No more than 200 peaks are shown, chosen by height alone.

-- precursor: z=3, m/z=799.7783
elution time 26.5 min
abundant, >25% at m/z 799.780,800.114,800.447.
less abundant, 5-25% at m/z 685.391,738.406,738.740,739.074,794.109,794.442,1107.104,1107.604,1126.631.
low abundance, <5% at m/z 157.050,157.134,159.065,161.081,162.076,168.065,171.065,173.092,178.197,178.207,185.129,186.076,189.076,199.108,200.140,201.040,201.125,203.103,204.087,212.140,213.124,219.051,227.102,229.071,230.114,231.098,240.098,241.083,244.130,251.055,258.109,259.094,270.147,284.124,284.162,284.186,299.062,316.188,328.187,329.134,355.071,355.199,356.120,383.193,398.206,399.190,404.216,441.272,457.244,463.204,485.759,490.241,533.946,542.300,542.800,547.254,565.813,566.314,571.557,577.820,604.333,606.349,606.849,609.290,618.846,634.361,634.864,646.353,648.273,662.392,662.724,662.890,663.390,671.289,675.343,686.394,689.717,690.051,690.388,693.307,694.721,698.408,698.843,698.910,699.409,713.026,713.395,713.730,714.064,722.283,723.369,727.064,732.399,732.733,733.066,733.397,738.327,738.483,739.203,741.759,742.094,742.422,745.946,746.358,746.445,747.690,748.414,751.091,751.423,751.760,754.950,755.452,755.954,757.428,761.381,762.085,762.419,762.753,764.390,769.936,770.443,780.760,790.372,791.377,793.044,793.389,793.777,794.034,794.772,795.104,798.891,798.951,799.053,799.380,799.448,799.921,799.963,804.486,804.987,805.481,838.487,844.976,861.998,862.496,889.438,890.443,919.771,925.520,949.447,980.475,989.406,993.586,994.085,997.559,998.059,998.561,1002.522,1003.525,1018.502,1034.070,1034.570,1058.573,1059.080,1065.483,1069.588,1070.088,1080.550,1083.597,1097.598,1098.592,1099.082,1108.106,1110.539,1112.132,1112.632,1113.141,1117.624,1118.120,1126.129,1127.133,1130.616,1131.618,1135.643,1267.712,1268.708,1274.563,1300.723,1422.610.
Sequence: LAPSANRKSTAGLKLVDRDSGLQ 0.99
Monoisotopic mass: 2396.3136 Da
Error: -0.2 ppm
What each peak is:
a2 157.134
TA internal 173.092
b2 185.129
TAG internal 230.114
LVD internal 328.187
y4 404.216
y10++ 565.813
y10++ M+1 566.314
b12++ 577.820
b13++ 634.361
b13++ M+1 634.864
y6 675.343
b14++ 698.408
b14++ M+1 698.910
b14++ M+2 699.409
y21+++ 738.406
y21+++ M+1 738.740
y21+++ M+2 739.074
b15-H2O++ 745.946
b15-H2O++ M+1 746.445
b15++ 754.950
b15++ M+1 755.452
b15++ M+2 755.954
y22+++ 762.085
y22+++ M+1 762.419
y22+++ M+2 762.753
y7 790.372
y7 M+1 791.377
parent-H2O+++ 793.777
parent-NH3+++ 794.109
parent-NH3+++ M+1 794.442
parent-NH3+++ M+2 794.772
parent-NH3+++ M+3 795.104
parent+++ 799.780
parent+++ M+1 800.114
parent+++ M+2 800.447
b16++ 804.486
b16++ M+1 804.987
b8 838.487
b17++ 861.998
b17++ M+1 862.496
y8 889.438
y8 M+1 890.443
b9 925.520
b19++ 997.559
b19++ M+1 998.059
b19++ M+2 998.561
y9 1002.522
y9 M+1 1003.525
y20++ 1058.573
y20++ M+1 1059.080
b21++ 1069.588
b21++ M+1 1070.088
b11 1097.598
y21-NH3++ 1098.592
y21++ 1107.104
y21++ M+1 1107.604
y21++ M+2 1108.106
b22-NH3++ 1117.624
b22-NH3++ M+1 1118.120
b22++ 1126.129
b22++ M+1 1126.631
b22++ M+2 1127.133
y10 1130.616
y10 M+1 1131.618
b13 1267.712
b13 M+1 1268.708
y12 1300.723

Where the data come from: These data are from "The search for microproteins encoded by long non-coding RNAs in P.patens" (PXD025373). Species: Physcomitrium patens. Peptidomic mass spectrometry of the moss Physcomitrella patens was used to validate translation of small open reading frames predicted in long non-coding RNAs. Experimental condition: material: gametophore; extract: endogenous peptides. Digestion protocol: none (no protease). Peptides were fragmented with HCD and the spectra were recorded on Q Exactive HF.